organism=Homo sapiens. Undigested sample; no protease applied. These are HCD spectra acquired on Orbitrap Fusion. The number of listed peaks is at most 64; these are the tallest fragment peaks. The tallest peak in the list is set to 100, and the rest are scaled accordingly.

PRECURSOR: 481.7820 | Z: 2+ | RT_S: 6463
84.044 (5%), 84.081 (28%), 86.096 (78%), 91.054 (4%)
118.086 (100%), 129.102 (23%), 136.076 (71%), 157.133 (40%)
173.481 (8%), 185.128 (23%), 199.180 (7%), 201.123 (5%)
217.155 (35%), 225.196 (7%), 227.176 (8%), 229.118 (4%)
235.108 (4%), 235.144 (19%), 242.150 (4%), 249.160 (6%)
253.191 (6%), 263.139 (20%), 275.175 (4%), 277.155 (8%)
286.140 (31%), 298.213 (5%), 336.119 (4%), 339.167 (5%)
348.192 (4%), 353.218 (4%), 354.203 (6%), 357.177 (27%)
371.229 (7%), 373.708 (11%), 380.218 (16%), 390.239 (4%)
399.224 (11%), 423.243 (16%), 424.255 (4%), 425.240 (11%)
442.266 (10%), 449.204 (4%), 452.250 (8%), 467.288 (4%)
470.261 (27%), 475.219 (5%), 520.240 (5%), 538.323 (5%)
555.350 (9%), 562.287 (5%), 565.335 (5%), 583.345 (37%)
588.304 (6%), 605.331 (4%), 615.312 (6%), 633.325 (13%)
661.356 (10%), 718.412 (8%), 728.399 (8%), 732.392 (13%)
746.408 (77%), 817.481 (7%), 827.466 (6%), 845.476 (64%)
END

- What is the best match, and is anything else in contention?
  ALGDLIYVV
How sure: secure, 99%

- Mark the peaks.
  L/I immonium 86.096
y1 118.086
Y immonium 136.076
a2 157.133
b2 185.128
int LI-CO 199.180
int DL-CO 201.123
y2 217.155
int LI 227.176
int DL 229.118
int YV-CO 235.144
b3 242.150
int IY-CO 249.160
int YV 263.139
int IY 277.155
int LGD 286.140
b4-H2O 339.167
b4 357.177
y3 380.218
int LIY 390.239
int LGDL 399.224
a5 442.266
b5-H2O 452.250
b5 470.261
a6 555.350
b6-H2O 565.335
b6 583.345
a7 718.412
b7-H2O 728.399
b7 746.408
a8 817.481
b8-H2O 827.466
b8 845.476

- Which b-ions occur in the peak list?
  b2, b3, b4, b5, b6, b7 and b8.

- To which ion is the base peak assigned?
  The signal at m/z 118.086 corresponds to y1, namely the last residue (V), charge 1+.

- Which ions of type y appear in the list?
  y1, y2 and y3.

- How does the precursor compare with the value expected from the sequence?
  Since the calculated m/z is 481.7815, the error works out to +1.1 ppm.